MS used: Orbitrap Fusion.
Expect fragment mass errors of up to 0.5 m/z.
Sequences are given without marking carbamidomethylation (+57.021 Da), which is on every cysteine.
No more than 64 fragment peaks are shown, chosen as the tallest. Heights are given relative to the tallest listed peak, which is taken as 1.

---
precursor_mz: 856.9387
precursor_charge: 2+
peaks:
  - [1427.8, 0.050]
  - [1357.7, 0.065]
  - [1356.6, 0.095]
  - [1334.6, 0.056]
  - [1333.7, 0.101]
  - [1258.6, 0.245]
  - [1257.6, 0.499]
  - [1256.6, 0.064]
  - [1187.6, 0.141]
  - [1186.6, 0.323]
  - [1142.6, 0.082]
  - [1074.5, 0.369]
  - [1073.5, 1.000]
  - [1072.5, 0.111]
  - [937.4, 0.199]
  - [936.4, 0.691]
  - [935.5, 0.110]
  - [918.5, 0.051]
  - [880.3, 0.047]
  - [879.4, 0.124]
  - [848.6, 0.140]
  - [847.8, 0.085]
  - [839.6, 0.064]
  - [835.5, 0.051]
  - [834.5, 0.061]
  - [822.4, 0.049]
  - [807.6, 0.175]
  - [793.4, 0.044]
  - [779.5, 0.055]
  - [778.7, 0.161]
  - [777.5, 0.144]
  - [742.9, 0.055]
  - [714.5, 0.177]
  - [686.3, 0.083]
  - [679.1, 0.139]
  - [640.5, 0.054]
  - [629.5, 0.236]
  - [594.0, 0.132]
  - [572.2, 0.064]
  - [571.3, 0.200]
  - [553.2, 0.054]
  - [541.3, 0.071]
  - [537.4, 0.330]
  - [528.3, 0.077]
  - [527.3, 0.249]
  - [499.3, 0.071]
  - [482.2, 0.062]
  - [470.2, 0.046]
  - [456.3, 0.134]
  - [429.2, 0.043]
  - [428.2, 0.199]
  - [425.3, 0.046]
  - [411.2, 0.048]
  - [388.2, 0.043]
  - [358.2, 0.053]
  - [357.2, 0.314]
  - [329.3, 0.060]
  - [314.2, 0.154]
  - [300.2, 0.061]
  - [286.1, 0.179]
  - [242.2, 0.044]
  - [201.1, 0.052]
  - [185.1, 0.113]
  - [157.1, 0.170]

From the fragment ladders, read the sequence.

At charge 2+, a precursor m/z of 856.9387 gives a neutral mass of 1711.863 Da.

y fragments, read from the C-terminus, starting with one water and one proton (19.018):
y 185.1: +166.1 = unidentified residues
y 314.2: +129.1 = E
y 571.3: +257.1 = a gap, perhaps A + W, or C(+57.02) + P, or E + K/Q, or R + T
y 686.3: +115.0 = D
y 822.4: +136.1 = unidentified residues
y 879.4: +57.0 = G
y 936.4: +57.0 = G
y 1073.5: +137.1 = H
y 1186.6: +113.1 = L/I
y 1257.6: +71.0 = A
y 1356.6: +99.0 = V
y 1427.8: +71.2 = A
Subtract the last y ion from the whole peptide (MH+): 285.1 = a gap, perhaps E + R, or V + W

b-ion series, N-terminus onward, starting at 1.007 (a proton):
b 157.1: +156.1 = a gap, perhaps R, or G + V
b 286.1: +129.0 = E
b 357.2: +71.1 = A
b 456.3: +99.1 = V
b 527.3: +71.0 = A
b 640.5: +113.2 = L/I
b 777.5: +137.0 = H
b 834.5: +57.0 = G
b 1142.6: +308.1 = unidentified residues

Result: [156.1 Da]EAVALHGG[136.1 Da]D[257.1 Da]E[166.1 Da], incomplete where a mass is shown. Mass does not tell L from I, so L stands for either.

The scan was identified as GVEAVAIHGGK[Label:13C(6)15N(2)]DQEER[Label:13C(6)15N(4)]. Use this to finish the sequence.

156.1: GV, 156.090 by calculation
136.1: K[Label:13C(6)15N(2)], 136.109 by calculation
257.1: QE, 257.101 by calculation
166.1: R[Label:13C(6)15N(4)], 166.109 by calculation
Total: 1711.861 Da calculated, 1711.863 Da from the precursor.

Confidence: secure
Peak annotations:
b2 157.1
y1 185.1
b3 286.1
y2 314.2
a4 329.3
b4 357.2
b4 isotope 358.2
y3-H2O 425.3
a5 428.2
b5 456.3
a6 499.3
b6 527.3
b6 isotope 528.3
y9^2 537.4
y4-H2O 553.2
y4 571.3
y4 isotope 572.2
y10^2 594.0
y11^2 629.5
b7 640.5
y12^2 679.1
y5 686.3
y13^2 714.5
b8 777.5
y6 822.4
b9 834.5
precursor-H2O^2 847.8
y7 879.4
y7 isotope 880.3
y8-H2O 918.5
y8 936.4
y8 isotope 937.4
y9 1073.5
y9 isotope 1074.5
b12 1142.6
y10 1186.6
y10 isotope 1187.6
y11 1257.6
y11 isotope 1258.6
y12 1356.6
y12 isotope 1357.7
y13 1427.8